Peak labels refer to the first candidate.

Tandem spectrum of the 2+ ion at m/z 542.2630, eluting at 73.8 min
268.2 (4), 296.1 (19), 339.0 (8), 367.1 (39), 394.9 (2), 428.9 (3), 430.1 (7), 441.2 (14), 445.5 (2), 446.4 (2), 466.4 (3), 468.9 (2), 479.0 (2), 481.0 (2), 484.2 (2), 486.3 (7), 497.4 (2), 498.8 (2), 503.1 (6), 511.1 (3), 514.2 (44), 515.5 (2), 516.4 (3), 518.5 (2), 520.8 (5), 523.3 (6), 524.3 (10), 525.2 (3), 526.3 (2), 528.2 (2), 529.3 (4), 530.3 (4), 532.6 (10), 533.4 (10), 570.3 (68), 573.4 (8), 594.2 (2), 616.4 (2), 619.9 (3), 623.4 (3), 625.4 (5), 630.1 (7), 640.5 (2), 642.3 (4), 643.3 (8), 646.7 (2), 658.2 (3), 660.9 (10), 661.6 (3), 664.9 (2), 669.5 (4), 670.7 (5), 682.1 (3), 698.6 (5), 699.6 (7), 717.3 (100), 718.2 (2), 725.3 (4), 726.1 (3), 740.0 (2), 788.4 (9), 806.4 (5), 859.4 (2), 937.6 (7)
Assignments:
ion	m/z
y3	441.2
y4	570.3
y5	717.3
y6	788.4
y7	859.4
b3	296.1
b4	367.1
b5	514.2
b6	643.3
b7	806.4
a3	268.2
a5	486.3
precursor-H2O^2+	533.4
y5 isotope	718.2
Matches:
1. (pyro)-QLAAFEYMK	confident, 99%
Modifications: cyclisation to pyroglutamate on the N-terminus; Formula: C51H74N10O14S; Calculated monoisotopic mass: 1082.5107 Da; Explained intensity: 62%; Bond coverage: 6 of 8; Source protein: Multiple sugar transport system substrate-binding protein (SAMN02745229_01938, A0A1M5Z3V3); Protein positions: 341-349; Neutral mass: 1082.511 Da; Residues whose order the peaks leave open: Q1-L2, M8-K9

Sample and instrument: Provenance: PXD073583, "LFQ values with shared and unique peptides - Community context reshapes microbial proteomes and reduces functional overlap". Sample conditions: medium: YCFA medium. The proteins underwent trypsin digestion. For these spectra the fragmentation method was CID. Fragments were measured at unit resolution, so match them within 0.5 m/z.